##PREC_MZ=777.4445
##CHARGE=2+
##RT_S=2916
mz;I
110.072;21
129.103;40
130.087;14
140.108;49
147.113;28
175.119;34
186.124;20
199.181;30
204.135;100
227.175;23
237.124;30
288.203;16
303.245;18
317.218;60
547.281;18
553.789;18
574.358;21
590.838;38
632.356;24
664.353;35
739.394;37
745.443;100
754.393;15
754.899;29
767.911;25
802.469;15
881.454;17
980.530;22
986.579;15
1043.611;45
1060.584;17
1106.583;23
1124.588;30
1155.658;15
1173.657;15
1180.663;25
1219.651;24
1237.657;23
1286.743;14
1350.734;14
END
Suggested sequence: LLM[+15.9949]HGK[+56.0262]EVGSIIGK - 90%
Modified residues: oxidation on M3 and propionylation on K6
Theoretical neutral mass: 1552.8647 Da
Mass error: +6.3 ppm
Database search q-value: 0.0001
Assignments: 147.113: y1, 204.135: y2, 317.218: y3, 574.358: y6, 802.469: y8, 986.579: y9, 1043.611: y10, 1180.663: y11, 590.838: y11 2+, 664.353: y12 2+, 227.175: b2, 881.454: b7, 980.530: b8, 1124.588: b10, 1237.657: b11, 1350.734: b12, 129.103: y1-H2O, 130.087: y1-NH3, 186.124: y2-H2O, 632.356: y12-CH4SO 2+, 1060.584: b10-CH4SO, 1106.583: b10-H2O, 553.789: b10-H2O 2+, 1173.657: b11-CH4SO, 1219.651: b11-H2O, 1286.743: b12-CH4SO, 199.181: a2, 745.443: prec-CH4SO 2+, 110.072: imm(H)

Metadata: Sample from Homo sapiens. Sample conditions: strain: U2OS; material: cells (histone gel bands from total extract). The sample was digested using trypsin. Spectra were acquired by HCD fragmentation; the instrument was Q Exactive HF.